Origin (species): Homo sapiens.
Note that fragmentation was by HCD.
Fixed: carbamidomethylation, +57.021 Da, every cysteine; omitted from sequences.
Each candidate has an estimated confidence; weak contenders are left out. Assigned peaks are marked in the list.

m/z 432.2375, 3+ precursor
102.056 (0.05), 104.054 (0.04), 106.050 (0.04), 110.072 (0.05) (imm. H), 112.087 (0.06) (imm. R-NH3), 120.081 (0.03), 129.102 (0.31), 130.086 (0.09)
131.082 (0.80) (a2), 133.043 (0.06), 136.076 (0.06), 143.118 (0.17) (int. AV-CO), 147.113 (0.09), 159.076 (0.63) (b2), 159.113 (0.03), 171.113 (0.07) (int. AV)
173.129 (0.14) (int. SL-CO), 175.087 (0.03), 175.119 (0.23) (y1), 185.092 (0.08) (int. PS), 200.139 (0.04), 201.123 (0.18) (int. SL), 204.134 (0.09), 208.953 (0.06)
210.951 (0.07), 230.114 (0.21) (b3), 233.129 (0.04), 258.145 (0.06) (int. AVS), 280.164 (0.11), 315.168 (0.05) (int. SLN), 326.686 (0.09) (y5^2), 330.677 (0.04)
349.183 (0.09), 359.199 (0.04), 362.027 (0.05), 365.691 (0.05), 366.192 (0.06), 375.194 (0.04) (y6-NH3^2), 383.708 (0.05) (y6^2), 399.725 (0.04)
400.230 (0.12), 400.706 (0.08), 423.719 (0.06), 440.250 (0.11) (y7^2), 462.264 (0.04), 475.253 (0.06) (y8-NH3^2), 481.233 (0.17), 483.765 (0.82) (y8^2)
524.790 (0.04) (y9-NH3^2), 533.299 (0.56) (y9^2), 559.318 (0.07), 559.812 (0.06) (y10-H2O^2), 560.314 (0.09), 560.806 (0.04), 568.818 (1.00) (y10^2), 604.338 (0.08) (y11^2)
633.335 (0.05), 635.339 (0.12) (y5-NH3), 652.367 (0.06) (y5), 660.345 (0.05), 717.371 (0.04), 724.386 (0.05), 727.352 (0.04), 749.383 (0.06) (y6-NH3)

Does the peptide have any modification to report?
Modifications to report: none.

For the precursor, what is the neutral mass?
Applying (m/z − 1.00728) × 3 yields 1293.691 Da.

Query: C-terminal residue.
Arginine, symbol R.

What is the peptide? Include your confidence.
SAAVSLNPSHRR [0.99]

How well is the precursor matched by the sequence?
The error is +0.4 ppm relative to the theoretical m/z of 432.2373.

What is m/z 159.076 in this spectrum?
The ion b2 gives the peak at m/z 159.076; it corresponds to the first 2 residues (SA), charge 1+.